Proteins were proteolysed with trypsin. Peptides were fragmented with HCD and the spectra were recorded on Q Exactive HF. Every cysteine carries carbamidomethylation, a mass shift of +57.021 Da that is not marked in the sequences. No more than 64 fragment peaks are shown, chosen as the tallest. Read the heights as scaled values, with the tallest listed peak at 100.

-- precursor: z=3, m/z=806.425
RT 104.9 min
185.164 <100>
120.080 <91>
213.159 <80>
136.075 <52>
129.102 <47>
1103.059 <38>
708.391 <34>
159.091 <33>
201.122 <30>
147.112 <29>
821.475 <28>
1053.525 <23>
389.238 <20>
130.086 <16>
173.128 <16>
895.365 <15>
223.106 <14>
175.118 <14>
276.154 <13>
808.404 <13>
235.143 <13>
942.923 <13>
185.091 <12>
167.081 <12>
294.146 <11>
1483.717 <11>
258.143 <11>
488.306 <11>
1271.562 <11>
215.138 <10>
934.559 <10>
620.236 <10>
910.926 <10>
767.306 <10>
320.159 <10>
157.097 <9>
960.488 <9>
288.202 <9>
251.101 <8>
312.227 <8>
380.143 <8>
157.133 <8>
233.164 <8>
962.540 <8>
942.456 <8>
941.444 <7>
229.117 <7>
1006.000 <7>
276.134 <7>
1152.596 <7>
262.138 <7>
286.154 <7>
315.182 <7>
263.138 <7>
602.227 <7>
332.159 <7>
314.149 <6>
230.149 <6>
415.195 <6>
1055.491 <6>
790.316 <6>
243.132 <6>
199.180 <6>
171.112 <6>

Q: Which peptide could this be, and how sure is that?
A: IVVWERPASDGGSEILGYVLEK
Match probability: 0.99

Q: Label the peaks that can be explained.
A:
129.10  y1-H2O
130.09  y1-NH3
136.08  immonium Y
147.11  y1
159.09  immonium W
171.11  LG internal
185.16  a2
213.16  b2
215.14  EI-CO internal
235.14  YV-CO internal
243.13  EI internal
258.14  y2-H2O
263.14  YV internal
276.15  y2
286.15  VW internal
312.23  b3
320.16  GYV internal
389.24  y3
415.20  VWE internal
488.31  y4
708.39  y6
821.48  y7
934.56  y8
960.49  y18^2
1053.53  y19^2
1103.06  y20^2
1152.60  y21^2
1483.72  b14